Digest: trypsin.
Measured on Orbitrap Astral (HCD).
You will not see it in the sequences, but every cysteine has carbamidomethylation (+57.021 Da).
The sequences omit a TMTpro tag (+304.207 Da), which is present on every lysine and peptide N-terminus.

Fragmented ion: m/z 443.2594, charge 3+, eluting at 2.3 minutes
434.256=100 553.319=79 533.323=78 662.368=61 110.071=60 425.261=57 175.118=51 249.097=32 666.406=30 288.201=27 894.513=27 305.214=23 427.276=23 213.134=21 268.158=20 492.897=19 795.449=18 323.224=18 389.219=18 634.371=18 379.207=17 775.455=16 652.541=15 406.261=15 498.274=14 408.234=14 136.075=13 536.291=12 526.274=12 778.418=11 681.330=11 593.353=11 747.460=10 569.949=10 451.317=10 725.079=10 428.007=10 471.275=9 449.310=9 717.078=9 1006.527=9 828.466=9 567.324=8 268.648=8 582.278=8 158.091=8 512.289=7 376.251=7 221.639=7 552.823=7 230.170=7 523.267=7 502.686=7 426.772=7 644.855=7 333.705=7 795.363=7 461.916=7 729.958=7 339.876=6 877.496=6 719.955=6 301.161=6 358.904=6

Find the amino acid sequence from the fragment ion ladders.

Converting the precursor at m/z 443.2594 (3+) to neutral mass gives 1326.756 Da.

Start at 19.018 (water plus a proton) and follow the y series from the C-terminus:
y1 175.118: +156.100 = R
y2 288.201: +113.083 = L/I
y3 425.261: +137.060 = H
y4 553.319: +128.058 = Q
y5 666.406: +113.087 = L/I
y6 795.449: +129.043 = E
y7 894.513: +99.064 = V
Gap between the last y ion and the whole peptide (MH+): 433.25 = E with the terminal +304.21

b ladder, read from the N-terminal end, beginning with a proton (1.007):
b1 434.256: +433.249 = E with the terminal +304.21
b2 533.323: +99.067 = V
b3 662.368: +129.045 = E
b4 775.455: +113.087 = L/I

So the match is EVELQHIR, and its mass works out to 1326.758 Da. The masses do not tell L from I, so that choice is not read from the ladders.

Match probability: 85%
Runners-up: EVELQHLR, 10%
Assigned peaks, assuming the first:
- 110.071: H immonium
- 158.091: y1-NH3
- 175.118: y1
- 213.134: y3++
- 268.648: y4-NH3++
- 288.201: y2
- 305.214: tag ion
- 333.705: y5++
- 379.207: internal-LQH
- 389.219: y6-H2O++
- 406.261: a1
- 408.234: y3-NH3
- 425.261: y3
- 434.256: b1
- 533.323: b2
- 536.291: y4-NH3
- 553.319: y4
- 634.371: a3
- 662.368: b3
- 666.406: y5
- 747.460: a4
- 775.455: b4
- 778.418: y6-NH3
- 795.449: y6
- 877.496: y7-NH3
- 894.513: y7